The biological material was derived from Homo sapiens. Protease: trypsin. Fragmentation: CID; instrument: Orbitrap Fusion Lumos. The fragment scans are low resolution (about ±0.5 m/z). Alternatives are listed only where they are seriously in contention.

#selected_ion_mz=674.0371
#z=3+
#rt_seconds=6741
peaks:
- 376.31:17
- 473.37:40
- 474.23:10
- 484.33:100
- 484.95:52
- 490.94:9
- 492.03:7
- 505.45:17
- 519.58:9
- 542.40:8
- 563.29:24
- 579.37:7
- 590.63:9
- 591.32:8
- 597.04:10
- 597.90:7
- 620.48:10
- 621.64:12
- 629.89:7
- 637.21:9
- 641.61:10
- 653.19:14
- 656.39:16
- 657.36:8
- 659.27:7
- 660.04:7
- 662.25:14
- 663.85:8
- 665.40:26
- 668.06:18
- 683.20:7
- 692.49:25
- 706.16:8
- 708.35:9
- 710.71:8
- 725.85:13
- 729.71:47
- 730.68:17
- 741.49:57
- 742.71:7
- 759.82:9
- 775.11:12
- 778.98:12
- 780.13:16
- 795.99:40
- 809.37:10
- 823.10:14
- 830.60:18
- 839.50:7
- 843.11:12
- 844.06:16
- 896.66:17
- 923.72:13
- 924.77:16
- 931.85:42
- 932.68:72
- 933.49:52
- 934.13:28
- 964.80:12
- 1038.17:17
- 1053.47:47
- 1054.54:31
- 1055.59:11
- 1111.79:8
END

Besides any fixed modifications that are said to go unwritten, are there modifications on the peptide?
Reportable modification: yes; a TMT 6/10/11-plex tag on the N-terminus, a TMT 6/10/11-plex tag on K10 and a TMT 6/10/11-plex tag on K11.

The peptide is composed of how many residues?
It contains 11 residues.

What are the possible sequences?
  (+229.16)-MSDEFVDSFK(+229.16)K(+229.16) 95%

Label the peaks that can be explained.
- 376.31: y1
- 484.33: y4²⁺
- 591.32: y6²⁺
- 665.40: y7²⁺
- 729.71: y8²⁺
- 830.60: y10²⁺
- 563.29: b3
- 692.49: b4
- 839.50: b5
- 1053.47: b7
- 823.10: b10²⁺
- 1054.54: b7 M+1

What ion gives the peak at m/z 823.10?
Ion b10²⁺ is the peak at m/z 823.10: the first 10 residues (MSDEFVDSFK), charge 2+.